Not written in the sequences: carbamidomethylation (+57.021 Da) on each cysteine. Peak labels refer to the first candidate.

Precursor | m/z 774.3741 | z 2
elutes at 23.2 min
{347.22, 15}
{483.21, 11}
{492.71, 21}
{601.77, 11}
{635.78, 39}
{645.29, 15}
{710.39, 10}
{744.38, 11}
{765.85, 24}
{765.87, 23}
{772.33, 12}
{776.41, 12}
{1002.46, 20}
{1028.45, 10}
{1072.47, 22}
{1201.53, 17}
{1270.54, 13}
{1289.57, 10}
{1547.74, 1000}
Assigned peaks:
mz,ion
492.71,b(8)-17^2
635.78,b(11)-18^2
765.87,parent-17^2
772.33,b(6)
776.41,y(7)
1072.47,b(9)
1201.53,b(10)
1270.54,b(11)-18
Best hit: ELRDEEQTAESIK 90%
Mods: none
Share of listed intensity explained: 12%
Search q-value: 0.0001
Protein match: DNA replication licensing factor MCM6 (MCM6, Q2KIZ8)
Location: 314-326
Precursor neutral mass: 1546.734 Da

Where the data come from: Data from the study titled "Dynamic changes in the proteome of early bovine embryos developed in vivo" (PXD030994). The sample was taken from Bos taurus. Embryo pools lysed, reduced, alkylated and Trypsin/LysC digested with PreOmics iST kit; one embryo-equivalent (~300 ng) on Aurora C18 nanoLC column, 120 min gradient, timsTOF Pro DDA-PASEF; spectral counting quantification. The protease here was trypsin. These spectra were measured on timsTOF Pro.